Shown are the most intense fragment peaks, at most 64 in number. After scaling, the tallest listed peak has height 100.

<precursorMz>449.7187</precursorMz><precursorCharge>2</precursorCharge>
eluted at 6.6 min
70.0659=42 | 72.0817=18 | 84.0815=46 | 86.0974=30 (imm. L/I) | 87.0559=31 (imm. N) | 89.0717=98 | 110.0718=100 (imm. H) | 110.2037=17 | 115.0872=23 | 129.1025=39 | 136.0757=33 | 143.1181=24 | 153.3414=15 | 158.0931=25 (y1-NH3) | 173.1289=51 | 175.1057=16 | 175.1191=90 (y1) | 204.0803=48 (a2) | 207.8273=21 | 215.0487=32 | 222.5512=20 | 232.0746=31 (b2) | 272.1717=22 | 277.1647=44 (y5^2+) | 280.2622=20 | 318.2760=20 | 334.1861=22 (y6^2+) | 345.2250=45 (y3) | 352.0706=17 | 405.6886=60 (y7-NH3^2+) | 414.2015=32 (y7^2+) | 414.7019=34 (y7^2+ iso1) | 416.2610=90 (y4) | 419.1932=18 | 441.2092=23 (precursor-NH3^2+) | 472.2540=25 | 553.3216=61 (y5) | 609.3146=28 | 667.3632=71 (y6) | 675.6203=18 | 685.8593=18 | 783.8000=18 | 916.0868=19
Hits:
#1 AC[Carbamidomethyl]NHAGIR (prob. 0.99)
Modified residues: carbamidomethylation on C2
Precursor error: -1.2 ppm
Observed mass: 897.423 Da
Residues whose order the peaks leave open: G6-I7

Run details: Proteolysis was carried out with trypsin. Dissociation method: HCD.